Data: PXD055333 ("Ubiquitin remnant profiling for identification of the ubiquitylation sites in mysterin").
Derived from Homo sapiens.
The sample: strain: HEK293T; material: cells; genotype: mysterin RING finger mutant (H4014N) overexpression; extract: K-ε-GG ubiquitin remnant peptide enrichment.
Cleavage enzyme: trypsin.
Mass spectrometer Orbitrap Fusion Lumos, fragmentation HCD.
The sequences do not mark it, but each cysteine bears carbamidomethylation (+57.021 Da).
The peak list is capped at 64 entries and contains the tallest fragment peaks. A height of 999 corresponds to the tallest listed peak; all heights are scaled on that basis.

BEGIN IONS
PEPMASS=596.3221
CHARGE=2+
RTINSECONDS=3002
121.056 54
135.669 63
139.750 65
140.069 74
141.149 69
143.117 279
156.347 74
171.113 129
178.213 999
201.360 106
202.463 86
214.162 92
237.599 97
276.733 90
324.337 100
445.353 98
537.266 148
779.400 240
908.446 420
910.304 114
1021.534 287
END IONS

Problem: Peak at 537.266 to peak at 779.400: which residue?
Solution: A difference of 242.134 is observed; it matches lysine (K) with a diglycine remnant of ubiquitin, residue mass 242.138.

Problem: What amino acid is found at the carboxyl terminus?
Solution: Lysine (K)

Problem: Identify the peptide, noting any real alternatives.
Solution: GLLEK[GG]DFQK (confident, 98%)

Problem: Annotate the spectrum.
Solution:
| m/z | ion |
|---|---|
| 143.117 | a2 |
| 171.113 | b2 |
| 537.266 | y4 |
| 779.400 | y5 |
| 908.446 | y6 |
| 1021.534 | y7 |

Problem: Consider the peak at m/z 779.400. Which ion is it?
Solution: m/z 779.400 = y5; the last 5 residues (KDFQK), charge 1+.

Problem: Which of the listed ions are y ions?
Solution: y4, y5, y6 and y7.